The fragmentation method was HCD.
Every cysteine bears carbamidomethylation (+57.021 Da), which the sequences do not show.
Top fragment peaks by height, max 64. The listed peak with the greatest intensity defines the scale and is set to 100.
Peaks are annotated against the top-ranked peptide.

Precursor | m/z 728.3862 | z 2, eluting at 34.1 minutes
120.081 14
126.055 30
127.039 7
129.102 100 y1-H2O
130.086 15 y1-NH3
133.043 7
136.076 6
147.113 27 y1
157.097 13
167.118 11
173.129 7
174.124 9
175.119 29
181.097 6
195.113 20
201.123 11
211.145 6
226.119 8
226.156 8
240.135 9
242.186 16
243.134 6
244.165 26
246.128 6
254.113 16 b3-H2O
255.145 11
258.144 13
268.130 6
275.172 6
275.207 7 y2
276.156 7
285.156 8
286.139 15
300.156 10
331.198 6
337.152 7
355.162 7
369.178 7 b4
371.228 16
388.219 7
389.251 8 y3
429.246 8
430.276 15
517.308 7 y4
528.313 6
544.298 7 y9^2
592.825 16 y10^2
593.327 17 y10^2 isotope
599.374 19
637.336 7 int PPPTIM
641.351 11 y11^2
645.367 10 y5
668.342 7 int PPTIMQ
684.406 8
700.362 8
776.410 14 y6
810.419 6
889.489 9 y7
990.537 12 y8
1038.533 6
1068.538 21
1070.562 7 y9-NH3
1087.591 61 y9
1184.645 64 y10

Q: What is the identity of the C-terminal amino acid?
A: K (lysine).

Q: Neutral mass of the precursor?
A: Taking the proton mass 1.00728 off the m/z and then multiplying by 2 gives 1454.758 Da.

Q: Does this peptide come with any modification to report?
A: No.

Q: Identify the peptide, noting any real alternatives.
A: SSPPPTIMQQNKK
Confidence: 99%